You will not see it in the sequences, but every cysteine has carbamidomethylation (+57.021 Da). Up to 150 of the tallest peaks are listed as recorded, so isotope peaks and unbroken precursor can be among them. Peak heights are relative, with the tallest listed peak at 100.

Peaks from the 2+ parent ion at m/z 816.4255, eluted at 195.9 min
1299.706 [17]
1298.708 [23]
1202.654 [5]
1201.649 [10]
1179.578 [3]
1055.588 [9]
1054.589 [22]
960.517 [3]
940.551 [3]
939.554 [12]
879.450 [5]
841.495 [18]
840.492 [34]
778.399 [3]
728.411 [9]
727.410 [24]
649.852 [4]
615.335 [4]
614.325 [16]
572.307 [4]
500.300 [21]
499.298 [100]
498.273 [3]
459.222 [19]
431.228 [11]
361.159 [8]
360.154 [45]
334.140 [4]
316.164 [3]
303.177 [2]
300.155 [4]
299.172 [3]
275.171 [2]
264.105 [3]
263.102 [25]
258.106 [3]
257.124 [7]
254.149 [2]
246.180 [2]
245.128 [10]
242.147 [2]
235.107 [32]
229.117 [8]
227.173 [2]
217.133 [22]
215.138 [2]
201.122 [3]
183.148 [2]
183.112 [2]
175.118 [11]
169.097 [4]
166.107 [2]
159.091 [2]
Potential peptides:
#1 DFAPFDVILDPVGAR (prob. 99%)
Elemental formula: C76H114N18O22
Theoretical neutral mass: 1630.8355 Da
Precursor mass error: +0.6 ppm
Share of listed intensity explained: 89%
Bond coverage: 11 of 14
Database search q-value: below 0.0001
From protein: Probable oxidoreductase (PA3256, Q9HYY4)
Protein positions: 195-209
Fragment ions: 169.097 internal AP, 175.118 y1, 201.122 internal LD-28, 217.133 internal PF-28, 227.173 internal IL, 229.117 internal LD, 235.107 a2, 245.128 internal PF, 254.149 internal PVG, 263.102 b2, 264.105 b2 isotope, 303.177 y3, 316.164 internal FAP, 334.140 b3, 360.154 internal PFD, 361.159 internal PFD isotope, 459.222 internal PFDV, 499.298 y5, 500.300 y5 isotope, 572.307 internal PFDVI, 614.325 y6, 649.852 y12^2+, 727.410 y7, 728.411 y7 isotope, 840.492 y8, 841.495 y8 isotope, 939.554 y9, 940.551 y9 isotope, 1054.589 y10, 1055.588 y10 isotope, 1201.649 y11, 1202.654 y11 isotope, 1298.708 y12, 1299.706 y12 isotope

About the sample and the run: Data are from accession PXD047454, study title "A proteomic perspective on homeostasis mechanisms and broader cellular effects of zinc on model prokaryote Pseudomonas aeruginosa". Sampled organism(s): Pseudomonas aeruginosa PAO1. Sample conditions: material: cells; medium: M9 minimal medium; time: 16 h (mid-log phase). Proteins were cut into peptides with trypsin. Spectra were acquired on Q Exactive.